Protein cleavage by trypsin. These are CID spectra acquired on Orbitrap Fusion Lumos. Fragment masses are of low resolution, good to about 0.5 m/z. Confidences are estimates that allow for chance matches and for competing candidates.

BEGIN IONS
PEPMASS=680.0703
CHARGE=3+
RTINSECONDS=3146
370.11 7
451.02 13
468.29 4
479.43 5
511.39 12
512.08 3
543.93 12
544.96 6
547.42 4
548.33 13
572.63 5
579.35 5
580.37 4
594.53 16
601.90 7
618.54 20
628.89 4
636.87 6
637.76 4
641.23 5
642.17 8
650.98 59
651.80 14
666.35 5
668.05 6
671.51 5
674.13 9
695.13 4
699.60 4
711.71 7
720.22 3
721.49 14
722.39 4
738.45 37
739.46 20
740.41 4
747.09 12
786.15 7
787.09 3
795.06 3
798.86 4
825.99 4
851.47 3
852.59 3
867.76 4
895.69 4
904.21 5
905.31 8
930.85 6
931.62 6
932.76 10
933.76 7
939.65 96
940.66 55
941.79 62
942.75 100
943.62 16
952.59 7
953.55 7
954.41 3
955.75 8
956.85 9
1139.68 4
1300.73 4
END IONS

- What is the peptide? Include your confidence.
  [+304.2071]-YK[+304.2071]GETLPPVGVNR (99%)

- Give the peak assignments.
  {"451.02": "b2(2+)", "468.29": "b1", "543.93": "b4(2+)", "594.53": "b5(2+)", "641.23": "y6", "642.17": "b6-H2O(2+)", "650.98": "b6(2+)", "674.13": "p-H2O(3+)", "699.60": "b7(2+)", "721.49": "y7-NH3", "722.39": "y7-NH3+i", "738.45": "y7", "739.46": "y7+i", "786.15": "y12(2+)", "825.99": "b10(2+)", "851.47": "y8", "932.76": "b12(2+)", "939.65": "b3-H2O", "940.66": "b3-H2O+i", "952.59": "y9", "1300.73": "b6"}

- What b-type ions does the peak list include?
  b1, b2, b4, b5, b6, b7, b10 and b12.

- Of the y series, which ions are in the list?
  y6, y7, y8, y9 and y12.